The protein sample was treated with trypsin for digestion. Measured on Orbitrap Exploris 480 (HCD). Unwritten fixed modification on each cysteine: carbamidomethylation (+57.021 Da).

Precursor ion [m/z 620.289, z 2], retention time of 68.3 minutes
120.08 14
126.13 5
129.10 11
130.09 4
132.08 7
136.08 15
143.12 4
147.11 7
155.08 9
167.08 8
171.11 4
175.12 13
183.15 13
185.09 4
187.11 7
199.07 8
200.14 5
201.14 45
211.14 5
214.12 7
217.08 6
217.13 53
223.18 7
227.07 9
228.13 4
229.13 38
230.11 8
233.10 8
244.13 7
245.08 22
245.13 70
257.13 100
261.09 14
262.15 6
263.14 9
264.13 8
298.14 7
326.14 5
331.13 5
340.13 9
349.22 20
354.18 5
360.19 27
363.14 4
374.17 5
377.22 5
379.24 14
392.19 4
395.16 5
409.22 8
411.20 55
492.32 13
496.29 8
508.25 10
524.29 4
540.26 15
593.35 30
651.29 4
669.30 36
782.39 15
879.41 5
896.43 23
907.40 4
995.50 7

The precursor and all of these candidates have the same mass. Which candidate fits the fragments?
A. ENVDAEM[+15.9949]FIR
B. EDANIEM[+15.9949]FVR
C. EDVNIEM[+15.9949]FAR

C.

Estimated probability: 0.99
Ions assigned:
  120.08 Imm-F
  175.12 y1+
  217.08 a2+
  227.07 b2-H2O+
  245.08 b2+
  326.14 b3-H2O+
  540.26 y4+
  651.29 y5-H2O+
  669.30 y5+
  782.39 y6+
  879.41 y7-NH3+
  896.43 y7+
  995.50 y8+